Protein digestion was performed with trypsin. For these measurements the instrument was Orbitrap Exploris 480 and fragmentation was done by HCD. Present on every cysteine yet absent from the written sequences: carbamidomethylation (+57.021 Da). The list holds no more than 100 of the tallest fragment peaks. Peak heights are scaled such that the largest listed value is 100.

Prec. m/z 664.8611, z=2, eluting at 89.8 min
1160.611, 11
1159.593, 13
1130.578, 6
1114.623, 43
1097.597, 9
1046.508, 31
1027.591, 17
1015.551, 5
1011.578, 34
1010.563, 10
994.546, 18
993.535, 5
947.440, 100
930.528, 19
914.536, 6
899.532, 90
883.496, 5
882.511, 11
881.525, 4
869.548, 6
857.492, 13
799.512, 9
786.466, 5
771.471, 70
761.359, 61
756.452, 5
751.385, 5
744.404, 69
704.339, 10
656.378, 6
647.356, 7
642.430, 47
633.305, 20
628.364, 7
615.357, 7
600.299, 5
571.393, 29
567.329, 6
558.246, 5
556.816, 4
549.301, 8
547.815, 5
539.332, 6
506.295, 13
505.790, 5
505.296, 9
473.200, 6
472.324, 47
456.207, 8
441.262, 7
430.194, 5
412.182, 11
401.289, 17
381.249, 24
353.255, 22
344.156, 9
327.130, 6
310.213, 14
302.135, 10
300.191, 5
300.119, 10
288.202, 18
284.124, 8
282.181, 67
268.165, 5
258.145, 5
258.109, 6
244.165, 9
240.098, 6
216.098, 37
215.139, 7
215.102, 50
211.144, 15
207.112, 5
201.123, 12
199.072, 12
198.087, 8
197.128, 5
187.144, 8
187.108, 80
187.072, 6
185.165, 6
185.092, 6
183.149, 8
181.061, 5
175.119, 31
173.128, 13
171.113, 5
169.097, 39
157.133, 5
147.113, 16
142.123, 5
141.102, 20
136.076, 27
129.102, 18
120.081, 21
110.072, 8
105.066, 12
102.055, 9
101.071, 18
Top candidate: DVSQQEAVALLR, probability 99%
Formula: C56H97N17O20
Monoisotopic mass: 1327.7096 Da
Residues the ladder does not order: D1-V2
Assignments: y8+ 899.532, a2+ 187.108, y7+ 771.471, b2+ 215.102, y6+ 642.430, y4+ 472.324, y10+ 1114.623, y1+ 175.119, y5+ 571.393, immonium Q 101.071, y2+ 288.202, y3+ 401.289, y9+ 1027.591, y8-NH3+ 882.511, b4-H2O+ 412.182, b3+ 302.135, y9-NH3+ 1010.563, internal-SQQ 344.156, y10-NH3+ 1097.597, immonium E 102.055, y9-H2O++ 505.296, y10-NH3++ 549.301, b3-H2O+ 284.124, y8-H2O++ 441.262, internal-SQQE 473.200, y9-NH3++ 505.790, b4+ 430.194, b5+ 558.246, y8-H2O+ 881.525
Further peaks fit a co-eluting peptide: LSDGTLPPEVFR (2+), giving b2+ 201.123, y5+ 647.356, y6+ 744.404, y7+ 857.492, y9+ 1015.551, y10+ 1130.578